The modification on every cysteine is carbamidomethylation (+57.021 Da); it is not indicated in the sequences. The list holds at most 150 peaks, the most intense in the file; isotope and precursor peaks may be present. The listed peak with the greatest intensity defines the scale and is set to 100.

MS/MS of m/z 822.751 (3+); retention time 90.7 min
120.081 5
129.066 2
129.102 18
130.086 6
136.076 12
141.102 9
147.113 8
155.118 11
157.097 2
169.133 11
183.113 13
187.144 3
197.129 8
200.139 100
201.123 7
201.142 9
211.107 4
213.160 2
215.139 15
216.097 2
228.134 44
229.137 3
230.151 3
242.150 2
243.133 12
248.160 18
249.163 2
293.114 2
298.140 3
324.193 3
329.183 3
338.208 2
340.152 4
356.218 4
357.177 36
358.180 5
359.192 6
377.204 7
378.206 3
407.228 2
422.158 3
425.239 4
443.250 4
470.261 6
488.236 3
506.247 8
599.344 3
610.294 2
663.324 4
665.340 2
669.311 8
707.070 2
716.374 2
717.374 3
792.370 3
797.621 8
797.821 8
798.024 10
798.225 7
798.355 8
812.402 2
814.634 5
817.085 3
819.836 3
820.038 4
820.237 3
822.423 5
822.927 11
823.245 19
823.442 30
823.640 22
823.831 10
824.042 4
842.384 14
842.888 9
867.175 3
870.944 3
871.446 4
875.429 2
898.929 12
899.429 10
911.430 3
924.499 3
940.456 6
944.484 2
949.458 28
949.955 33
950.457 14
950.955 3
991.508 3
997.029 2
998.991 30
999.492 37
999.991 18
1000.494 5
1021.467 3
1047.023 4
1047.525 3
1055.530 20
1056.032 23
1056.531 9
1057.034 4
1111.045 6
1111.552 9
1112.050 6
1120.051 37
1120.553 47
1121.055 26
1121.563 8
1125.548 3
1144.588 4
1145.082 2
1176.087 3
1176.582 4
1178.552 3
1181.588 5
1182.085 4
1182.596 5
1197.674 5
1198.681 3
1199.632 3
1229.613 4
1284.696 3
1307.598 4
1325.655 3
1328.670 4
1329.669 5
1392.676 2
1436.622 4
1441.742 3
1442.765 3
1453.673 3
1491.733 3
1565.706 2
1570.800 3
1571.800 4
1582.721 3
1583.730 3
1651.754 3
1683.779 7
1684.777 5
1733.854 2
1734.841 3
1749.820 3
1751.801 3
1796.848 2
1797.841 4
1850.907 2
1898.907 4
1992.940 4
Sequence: NIEIVTITEEERQLEYEETK (90%)
PTMs: none | Formula: C106H172N26O41 | Monoisotopic mass: 2465.2173 Da | Matched intensity: 70% | Backbone bonds with an ion: 14 of 19 | Protein's organism: Trichoplusia ni | Observed mass: 2465.231 Da | Residues whose order the peaks leave open: N1-I2, E10-Q13, L14-E15
Identified fragments: 129.102 = y1-18, 130.086 = y1-17, 136.076 = imm Y, 147.113 = y1, 183.113 = internal VT-18, 187.144 = internal TI-28, 197.129 = internal TI-18, 200.139 = a2, 201.123 = internal VT, 201.142 = a2 isotope, 211.107 = b2-17, 213.160 = internal IV, 215.139 = internal TI, 228.134 = b2, 229.137 = b2 isotope, 230.151 = y2-18, 242.150 = internal QL, 243.133 = internal IE, 248.160 = y2, 249.163 = y2 isotope, 293.114 = internal EY, 329.183 = a3, 338.208 = internal IEI-18, 340.152 = b3-17, 356.218 = internal IEI, 357.177 = b3, 358.180 = b3 isotope, 359.192 = y3-18, 377.204 = y3, 378.206 = y3 isotope, 422.158 = internal EYE, 443.250 = internal EIVT, 470.261 = b4, 488.236 = y4-18, 506.247 = y4, 669.311 = y5, 842.384 = y13^2, 842.888 = y13^2 isotope, 898.929 = y14^2, 899.429 = y14^2 isotope, 911.430 = y7, 940.456 = y15-18^2, 949.458 = y15^2, 949.955 = y15^2 isotope, 950.457 = y15^2 2nd isotope, 950.955 = y15^2 3rd isotope, 998.991 = y16^2, 999.492 = y16^2 isotope, 999.991 = y16^2 2nd isotope, 1000.494 = y16^2 3rd isotope, 1021.467 = y8-18, 1047.023 = y17-17^2, 1047.525 = y17-17^2 isotope, 1055.530 = y17^2, 1056.032 = y17^2 isotope, 1056.531 = y17^2 2nd isotope, 1057.034 = y17^2 3rd isotope, 1111.045 = y18-18^2, 1111.552 = y18-17^2, 1112.050 = y18-17^2 isotope, 1120.051 = y18^2, 1120.553 = y18^2 isotope, 1121.055 = y18^2 2nd isotope, 1121.563 = y18^2 3rd isotope, 1125.548 = b10-17, 1178.552 = y9-17, 1307.598 = y10-17, 1453.673 = y11, 1565.706 = y12-17, 1582.721 = y12, 1583.730 = y12 isotope, 1683.779 = y13, 1684.777 = y13 isotope, 1796.848 = y14, 1797.841 = y14 isotope

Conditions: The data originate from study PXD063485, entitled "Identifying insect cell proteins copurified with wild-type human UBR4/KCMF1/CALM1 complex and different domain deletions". Material from Trichoplusia ni was analysed. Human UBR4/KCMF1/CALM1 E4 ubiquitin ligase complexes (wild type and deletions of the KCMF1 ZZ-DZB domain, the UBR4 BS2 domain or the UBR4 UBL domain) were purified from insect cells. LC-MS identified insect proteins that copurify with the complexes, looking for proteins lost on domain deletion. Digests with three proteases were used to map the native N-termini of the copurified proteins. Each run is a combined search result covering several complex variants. Sample conditions: strain: High Five cells; material: purified recombinant human UBR4/KCMF1/CALM1 complex with copurified insect proteins; extract: HisTrap affinity and size-exclusion purification. Protease: trypsin. Recorded with HCD fragmentation (instrument: Orbitrap Exploris 480).